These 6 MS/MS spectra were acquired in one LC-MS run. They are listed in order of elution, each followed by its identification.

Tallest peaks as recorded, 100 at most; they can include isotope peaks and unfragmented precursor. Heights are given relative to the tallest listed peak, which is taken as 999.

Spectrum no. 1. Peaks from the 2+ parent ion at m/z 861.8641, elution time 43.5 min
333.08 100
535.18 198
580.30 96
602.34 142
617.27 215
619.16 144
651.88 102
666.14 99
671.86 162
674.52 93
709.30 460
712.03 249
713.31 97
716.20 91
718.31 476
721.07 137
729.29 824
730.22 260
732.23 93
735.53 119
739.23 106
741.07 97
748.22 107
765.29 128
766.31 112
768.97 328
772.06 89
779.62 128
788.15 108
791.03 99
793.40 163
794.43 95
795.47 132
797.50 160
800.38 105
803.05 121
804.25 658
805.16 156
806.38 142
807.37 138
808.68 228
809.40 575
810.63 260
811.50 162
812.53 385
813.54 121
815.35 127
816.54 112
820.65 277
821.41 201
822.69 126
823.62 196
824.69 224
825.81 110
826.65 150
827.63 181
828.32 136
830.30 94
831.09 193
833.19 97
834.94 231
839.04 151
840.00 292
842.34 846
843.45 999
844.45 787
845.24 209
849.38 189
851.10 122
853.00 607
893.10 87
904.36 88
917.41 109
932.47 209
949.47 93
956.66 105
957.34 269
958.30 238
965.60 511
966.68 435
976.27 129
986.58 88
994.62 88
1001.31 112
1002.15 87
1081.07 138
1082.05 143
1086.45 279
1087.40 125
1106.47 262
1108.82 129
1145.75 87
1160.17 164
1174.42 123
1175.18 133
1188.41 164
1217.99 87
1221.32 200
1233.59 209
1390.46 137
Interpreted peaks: y3 at 333.08, y5 at 535.18, y7 at 729.29, y8 at 842.34, y9 at 957.34, y10 at 1086.45, y11 at 1233.59, y13²⁺ at 718.31, y14²⁺ at 768.97, y15²⁺ at 804.25, b11 at 1188.41, b13 at 1390.46, b6-H2O at 619.16, b7-H2O at 748.22, b9-H2O at 976.27, p-H2O²⁺ at 853.00, y7 M+1 at 730.22, y10 M+1 at 1087.40
Best match: DATSDFEDIGHSDSAR
ID confidence: confident

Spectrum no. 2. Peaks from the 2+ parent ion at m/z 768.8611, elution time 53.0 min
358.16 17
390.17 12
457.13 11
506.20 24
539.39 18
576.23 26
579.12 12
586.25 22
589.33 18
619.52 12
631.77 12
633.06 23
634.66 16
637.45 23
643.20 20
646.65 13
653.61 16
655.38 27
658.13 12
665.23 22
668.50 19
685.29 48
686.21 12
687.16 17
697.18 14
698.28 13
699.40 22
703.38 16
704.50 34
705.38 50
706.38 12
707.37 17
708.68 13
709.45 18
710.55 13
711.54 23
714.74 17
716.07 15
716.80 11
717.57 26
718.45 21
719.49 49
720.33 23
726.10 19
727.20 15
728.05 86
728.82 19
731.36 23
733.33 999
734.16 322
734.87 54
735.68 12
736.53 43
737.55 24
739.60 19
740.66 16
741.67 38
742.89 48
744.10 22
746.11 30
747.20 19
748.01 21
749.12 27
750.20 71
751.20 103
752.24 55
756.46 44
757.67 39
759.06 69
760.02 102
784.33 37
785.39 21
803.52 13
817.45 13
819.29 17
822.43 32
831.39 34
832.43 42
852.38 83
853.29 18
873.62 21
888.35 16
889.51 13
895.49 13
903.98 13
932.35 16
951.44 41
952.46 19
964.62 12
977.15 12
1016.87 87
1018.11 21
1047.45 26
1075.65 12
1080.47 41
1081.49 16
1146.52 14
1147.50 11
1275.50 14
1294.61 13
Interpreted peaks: y5 at 576.23, y6 at 705.38, y7 at 852.38, y8 at 951.44, y9 at 1080.47, b5 at 586.25, b6 at 685.29, b7 at 832.43, p-H2O²⁺ at 760.02, b6 M+1 at 686.21, y6 M+1 at 706.38, y7 M+1 at 853.29, y8 M+1 at 952.46, y9 M+1 at 1081.49
Best match: LEDVEVFEDAQSR
ID confidence: fairly confident

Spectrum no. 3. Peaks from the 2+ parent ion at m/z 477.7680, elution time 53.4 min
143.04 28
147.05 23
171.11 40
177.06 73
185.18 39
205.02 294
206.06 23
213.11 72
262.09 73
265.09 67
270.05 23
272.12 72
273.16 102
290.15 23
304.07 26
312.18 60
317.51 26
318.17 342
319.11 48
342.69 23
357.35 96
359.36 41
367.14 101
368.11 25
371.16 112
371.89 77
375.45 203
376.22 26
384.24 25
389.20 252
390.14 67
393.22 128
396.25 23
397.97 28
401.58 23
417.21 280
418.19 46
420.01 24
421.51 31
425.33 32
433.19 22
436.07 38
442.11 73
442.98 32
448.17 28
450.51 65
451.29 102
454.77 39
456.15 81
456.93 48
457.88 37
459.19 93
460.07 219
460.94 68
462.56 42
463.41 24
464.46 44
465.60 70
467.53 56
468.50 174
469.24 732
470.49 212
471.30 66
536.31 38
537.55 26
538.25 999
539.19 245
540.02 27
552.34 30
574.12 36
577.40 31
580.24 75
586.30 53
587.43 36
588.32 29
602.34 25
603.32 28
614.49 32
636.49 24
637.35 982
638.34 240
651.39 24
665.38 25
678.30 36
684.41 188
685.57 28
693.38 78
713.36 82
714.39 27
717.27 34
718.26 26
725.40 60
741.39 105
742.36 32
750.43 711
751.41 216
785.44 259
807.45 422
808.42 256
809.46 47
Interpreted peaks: y1 at 147.05, y2 at 262.09, y4 at 538.25, y5 at 637.35, y6 at 750.43, y7 at 807.45, b2 at 205.02, b3 at 318.17, b4 at 417.21, b5 at 580.24, b6 at 693.38, b7 at 808.42, a2 at 177.06, a3 at 290.15, a4 at 389.20, p-H2O²⁺ at 469.24, b4 M+1 at 418.19, y4 M+1 at 539.19, y5 M+1 at 638.34, y6 M+1 at 751.41, b7 M+1 at 809.46
Best match: FGLVYIDK
ID confidence: confident

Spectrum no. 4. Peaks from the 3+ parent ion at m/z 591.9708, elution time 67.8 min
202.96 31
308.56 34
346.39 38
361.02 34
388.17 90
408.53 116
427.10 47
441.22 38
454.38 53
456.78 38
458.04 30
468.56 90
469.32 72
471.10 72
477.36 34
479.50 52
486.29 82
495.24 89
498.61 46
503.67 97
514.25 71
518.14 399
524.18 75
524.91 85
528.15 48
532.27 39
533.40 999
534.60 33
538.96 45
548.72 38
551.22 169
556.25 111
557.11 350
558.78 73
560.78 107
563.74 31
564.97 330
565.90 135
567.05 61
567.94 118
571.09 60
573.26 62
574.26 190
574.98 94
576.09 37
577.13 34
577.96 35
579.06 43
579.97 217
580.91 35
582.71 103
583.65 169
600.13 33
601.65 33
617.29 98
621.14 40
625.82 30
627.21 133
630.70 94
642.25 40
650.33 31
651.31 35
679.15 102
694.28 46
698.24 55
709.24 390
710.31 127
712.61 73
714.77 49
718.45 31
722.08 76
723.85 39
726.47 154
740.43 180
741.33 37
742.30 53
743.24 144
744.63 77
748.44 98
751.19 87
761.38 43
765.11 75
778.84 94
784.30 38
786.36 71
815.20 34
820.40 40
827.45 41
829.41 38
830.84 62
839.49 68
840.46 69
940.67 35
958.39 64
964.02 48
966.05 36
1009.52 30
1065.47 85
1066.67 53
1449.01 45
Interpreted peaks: y5 at 627.21, y6 at 740.43, y7 at 839.49, y9 at 1065.47, y9²⁺ at 533.40, y11²⁺ at 625.82, b5 at 524.18, b7 at 709.24, b9²⁺ at 468.56, b10²⁺ at 518.14, b11²⁺ at 574.26, b14²⁺ at 778.84, y4-NH3 at 495.24, y11-NH3²⁺ or y11-H2O²⁺ at 617.29, b7 M+1 at 710.31, y6 M+1 at 741.33
Best match: AAHMLGQPEVLDFFAK
ID confidence: fairly confident

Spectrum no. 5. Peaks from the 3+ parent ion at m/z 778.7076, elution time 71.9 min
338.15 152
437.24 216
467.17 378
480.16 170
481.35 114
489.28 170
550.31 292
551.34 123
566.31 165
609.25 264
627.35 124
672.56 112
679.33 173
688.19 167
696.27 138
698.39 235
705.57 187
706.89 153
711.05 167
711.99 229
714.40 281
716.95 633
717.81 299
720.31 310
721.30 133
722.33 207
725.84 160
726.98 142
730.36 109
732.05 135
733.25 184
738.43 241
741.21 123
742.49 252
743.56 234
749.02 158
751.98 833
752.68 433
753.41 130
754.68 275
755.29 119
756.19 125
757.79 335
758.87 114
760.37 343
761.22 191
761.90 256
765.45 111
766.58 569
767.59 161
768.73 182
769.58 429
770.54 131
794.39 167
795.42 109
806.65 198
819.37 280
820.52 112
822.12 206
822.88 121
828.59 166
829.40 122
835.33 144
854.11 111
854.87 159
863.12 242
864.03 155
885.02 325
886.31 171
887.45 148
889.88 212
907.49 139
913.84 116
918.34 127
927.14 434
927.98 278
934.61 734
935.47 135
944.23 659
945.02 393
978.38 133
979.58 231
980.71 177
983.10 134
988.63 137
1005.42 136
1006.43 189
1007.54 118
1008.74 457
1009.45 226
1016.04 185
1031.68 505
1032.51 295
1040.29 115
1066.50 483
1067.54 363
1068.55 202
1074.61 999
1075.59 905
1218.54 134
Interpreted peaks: y3 at 467.17, y4 at 566.31, y5 at 679.33, y6 at 794.39, y7 at 907.49, y8 at 978.38, y17²⁺ at 889.88, b6 at 627.35, b7 at 698.39, b15²⁺ at 714.40, b17²⁺ at 828.59, b18²⁺ at 885.02, b19²⁺ at 934.61, b20²⁺ at 1016.04, y6 M+1 at 795.42
Best match: EAEILAAQDDGGGEALDLVYER
ID confidence: fairly confident

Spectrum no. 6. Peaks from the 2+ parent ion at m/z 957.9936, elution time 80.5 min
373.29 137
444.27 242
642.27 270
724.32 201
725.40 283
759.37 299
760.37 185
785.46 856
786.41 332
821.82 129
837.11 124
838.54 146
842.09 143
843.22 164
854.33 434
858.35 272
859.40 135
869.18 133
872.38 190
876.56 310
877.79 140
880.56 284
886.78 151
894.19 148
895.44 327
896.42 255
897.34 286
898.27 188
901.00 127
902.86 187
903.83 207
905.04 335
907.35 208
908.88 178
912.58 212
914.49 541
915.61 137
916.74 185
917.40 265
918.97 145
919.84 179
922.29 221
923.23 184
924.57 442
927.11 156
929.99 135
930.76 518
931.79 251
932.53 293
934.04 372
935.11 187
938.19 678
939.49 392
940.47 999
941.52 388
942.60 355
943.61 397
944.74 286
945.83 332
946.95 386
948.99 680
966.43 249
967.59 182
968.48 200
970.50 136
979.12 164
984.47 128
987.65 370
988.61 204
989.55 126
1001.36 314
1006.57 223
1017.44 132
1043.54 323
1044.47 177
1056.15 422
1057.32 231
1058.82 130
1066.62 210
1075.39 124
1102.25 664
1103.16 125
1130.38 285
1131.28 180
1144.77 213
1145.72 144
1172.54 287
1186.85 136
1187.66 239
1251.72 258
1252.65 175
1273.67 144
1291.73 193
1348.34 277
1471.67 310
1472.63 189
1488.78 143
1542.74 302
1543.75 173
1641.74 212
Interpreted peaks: y3 at 373.29, y4 at 444.27, y7 at 785.46, y8 at 914.49, y9 at 1043.54, y10 at 1172.54, y11 at 1273.67, y13 at 1488.78, b6 at 642.27, b8 at 872.38, b9 at 1001.36, b13 at 1471.67, b14 at 1542.74, b15 at 1641.74, b7-H2O at 725.40, b9-NH3 at 984.47, p-H2O²⁺ at 948.99, y7 M+1 at 786.41, y8 M+1 at 915.61, y9 M+1 at 1044.47, b13 M+1 at 1472.63, b14 M+1 at 1543.75
Best match: (ac)-ATIVNTTEEEPMLAVVR
ID confidence: confident

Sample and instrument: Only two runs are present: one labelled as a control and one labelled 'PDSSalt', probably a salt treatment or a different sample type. Cleavage enzyme: trypsin. The peptide ions were fragmented by CID. Expect fragment mass errors of up to 0.5 m/z.